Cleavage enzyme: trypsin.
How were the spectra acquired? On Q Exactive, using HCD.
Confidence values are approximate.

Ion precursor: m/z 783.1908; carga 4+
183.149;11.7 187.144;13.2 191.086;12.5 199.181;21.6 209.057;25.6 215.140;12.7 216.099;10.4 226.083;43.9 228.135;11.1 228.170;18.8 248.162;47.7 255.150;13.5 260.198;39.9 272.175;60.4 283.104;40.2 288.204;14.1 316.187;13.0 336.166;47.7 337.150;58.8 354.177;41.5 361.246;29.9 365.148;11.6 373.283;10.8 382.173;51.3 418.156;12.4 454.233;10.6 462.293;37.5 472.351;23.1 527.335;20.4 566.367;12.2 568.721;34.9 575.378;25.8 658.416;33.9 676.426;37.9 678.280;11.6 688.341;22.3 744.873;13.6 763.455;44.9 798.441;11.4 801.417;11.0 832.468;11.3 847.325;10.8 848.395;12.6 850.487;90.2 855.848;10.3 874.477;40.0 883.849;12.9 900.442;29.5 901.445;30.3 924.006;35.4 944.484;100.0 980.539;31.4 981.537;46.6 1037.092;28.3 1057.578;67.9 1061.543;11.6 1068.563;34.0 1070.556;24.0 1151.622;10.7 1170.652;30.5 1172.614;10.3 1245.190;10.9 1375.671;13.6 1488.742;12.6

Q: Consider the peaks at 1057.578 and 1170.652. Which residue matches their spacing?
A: It works out to 113.074, which fits leucine or isoleucine (L/I) (residue mass 113.084).

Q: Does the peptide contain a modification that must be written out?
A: None to report.

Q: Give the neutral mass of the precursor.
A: 3128.734 Da, from (m/z − 1.00728) × 4.

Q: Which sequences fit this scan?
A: KVWINTSDIILVGLRDYQDNKADVILK
Estimated confidence: 99%

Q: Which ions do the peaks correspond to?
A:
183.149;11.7[n/a] 187.144;13.2[y3(2+)] 191.086;12.5[n/a] 199.181;21.6[n/a] 209.057;25.6[n/a] 215.140;12.7[n/a] 216.099;10.4[n/a] 226.083;43.9[n/a] 228.135;11.1[n/a] 228.170;18.8[b2] 248.162;47.7[n/a] 255.150;13.5[n/a] 260.198;39.9[y2] 272.175;60.4[n/a] 283.104;40.2[n/a] 288.204;14.1[n/a] 316.187;13.0[n/a] 336.166;47.7[n/a] 337.150;58.8[n/a] 354.177;41.5[n/a] 361.246;29.9[n/a] 365.148;11.6[n/a] 373.283;10.8[y3] 382.173;51.3[n/a] 418.156;12.4[internal NTSD] 454.233;10.6[n/a] 462.293;37.5[n/a] 472.351;23.1[y4] 527.335;20.4[b4] 566.367;12.2[n/a] 568.721;34.9[n/a] 575.378;25.8[n/a] 658.416;33.9[y6] 676.426;37.9[n/a] 678.280;11.6[n/a] 688.341;22.3[n/a] 744.873;13.6[n/a] 763.455;44.9[n/a] 798.441;11.4[n/a] 801.417;11.0[n/a] 832.468;11.3[n/a] 847.325;10.8[n/a] 848.395;12.6[n/a] 850.487;90.2[n/a] 855.848;10.3[n/a] 874.477;40.0[y15(2+)] 883.849;12.9[n/a] 900.442;29.5[n/a] 901.445;30.3[n/a] 924.006;35.4[y16(2+)] 944.484;100.0[b8] 980.539;31.4[y17(2+)] 981.537;46.6[n/a] 1037.092;28.3[y18(2+)] 1057.578;67.9[b9] 1061.543;11.6[n/a] 1068.563;34.0[n/a] 1070.556;24.0[n/a] 1151.622;10.7[n/a] 1170.652;30.5[b10] 1172.614;10.3[b20(2+)] 1245.190;10.9[y22(2+)] 1375.671;13.6[n/a] 1488.742;12.6[n/a]

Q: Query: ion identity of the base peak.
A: The peak at m/z 944.484 belongs to b8, i.e. the first 8 residues (KVWINTSD), charge 1+.

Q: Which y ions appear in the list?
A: y2, y3, y4, y6, y15, y16, y17, y18 and y22.